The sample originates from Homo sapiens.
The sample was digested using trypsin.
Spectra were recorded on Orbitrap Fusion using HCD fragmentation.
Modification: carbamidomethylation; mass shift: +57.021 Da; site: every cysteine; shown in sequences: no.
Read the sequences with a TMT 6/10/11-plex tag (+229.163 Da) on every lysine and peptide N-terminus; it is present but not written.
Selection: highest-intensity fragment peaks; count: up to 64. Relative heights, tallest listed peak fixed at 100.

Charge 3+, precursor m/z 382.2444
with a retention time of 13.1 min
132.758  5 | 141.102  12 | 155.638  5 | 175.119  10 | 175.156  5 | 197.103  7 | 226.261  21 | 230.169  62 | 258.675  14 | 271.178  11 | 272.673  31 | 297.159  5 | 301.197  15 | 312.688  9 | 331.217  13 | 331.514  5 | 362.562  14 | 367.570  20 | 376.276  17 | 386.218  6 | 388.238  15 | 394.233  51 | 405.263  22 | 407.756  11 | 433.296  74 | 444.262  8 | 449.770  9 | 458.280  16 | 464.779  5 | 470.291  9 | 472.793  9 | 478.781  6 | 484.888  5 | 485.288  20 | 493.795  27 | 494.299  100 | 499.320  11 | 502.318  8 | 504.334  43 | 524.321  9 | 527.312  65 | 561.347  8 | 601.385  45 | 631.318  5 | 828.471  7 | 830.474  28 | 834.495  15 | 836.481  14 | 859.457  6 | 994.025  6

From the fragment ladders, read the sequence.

The precursor at m/z 382.2444 with charge 3+ has a neutral mass of 1143.711 Da.

Here is the y series, read from the C-terminus and starting from water plus a proton (19.018):
y1 376.276: +357.258 = K(+229.16)
y2 433.296: +57.020 = G
y3 504.334: +71.038 = A
y4 601.385: +97.051 = P
Taking the last y ion from MH+ leaves 543.33 = a gap, not read here

b-ion series, N-terminus onward, starting at 1.007 (a proton):
b1 331.217: +330.210 = T with the terminal +229.16
b2 388.238: +57.021 = G

Across the two ladders, b 388.238 to the complement of y 601.385: 156.10 = R

The matched peptide is TGRPAGK, calculated mass 1143.713 Da.

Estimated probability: 99%
What each peak is: 230.169 -> cleaved tag | 272.673 -> b3++ | 301.197 -> y4++ | 312.688 -> b4-NH3++ | 331.217 -> b1+ | 376.276 -> y1+ | 388.238 -> b2+ | 407.756 -> y6++ | 433.296 -> y2+ | 504.334 -> y3+ | 527.312 -> b3-NH3+ | 601.385 -> y4+